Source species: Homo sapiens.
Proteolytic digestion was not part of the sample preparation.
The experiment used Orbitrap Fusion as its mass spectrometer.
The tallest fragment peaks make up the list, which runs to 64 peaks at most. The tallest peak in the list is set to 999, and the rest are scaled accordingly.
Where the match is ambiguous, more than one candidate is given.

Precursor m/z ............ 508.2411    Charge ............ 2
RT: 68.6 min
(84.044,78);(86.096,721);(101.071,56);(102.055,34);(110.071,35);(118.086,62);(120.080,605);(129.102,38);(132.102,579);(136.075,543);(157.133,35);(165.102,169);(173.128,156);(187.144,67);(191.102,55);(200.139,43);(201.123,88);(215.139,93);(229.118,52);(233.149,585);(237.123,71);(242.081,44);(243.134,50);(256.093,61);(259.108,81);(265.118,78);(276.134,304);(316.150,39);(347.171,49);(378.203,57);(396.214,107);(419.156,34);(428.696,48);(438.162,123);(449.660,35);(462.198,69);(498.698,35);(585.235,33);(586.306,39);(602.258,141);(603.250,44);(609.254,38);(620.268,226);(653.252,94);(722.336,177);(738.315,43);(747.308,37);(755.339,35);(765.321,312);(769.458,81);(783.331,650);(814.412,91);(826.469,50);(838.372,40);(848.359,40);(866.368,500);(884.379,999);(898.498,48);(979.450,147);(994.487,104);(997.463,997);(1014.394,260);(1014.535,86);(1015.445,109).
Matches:
* FQADGTYTL, probability 99%
Modifications: none
Molecular formula: C46H66N10O16
Precursor error: +1.8 ppm
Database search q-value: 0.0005
Protein: 26S proteasome non-ATPase regulatory subunit 3 (PSMD3, O43242)
Neutral mass: 1014.468 Da
Assignments:
- 132.102: y1
- 233.149: y2
- 396.214: y3
- 276.134: b2
- 347.171: b3
- 462.198: b4
- 620.268: b6
- 783.331: b7
- 884.379: b8
- 215.139: y2-H2O
- 378.203: y3-H2O
- 722.336: y7-H2O
- 259.108: b2-NH3
- 602.258: b6-H2O
- 765.321: b7-H2O
- 866.368: b8-H2O
- 755.339: a7
- 237.123: TY-CO internal
- 265.118: TY internal
- 84.044: immonium Q-NH3
- 86.096: immonium L/I
- 101.071: immonium Q
- 120.080: immonium F
- 136.075: immonium Y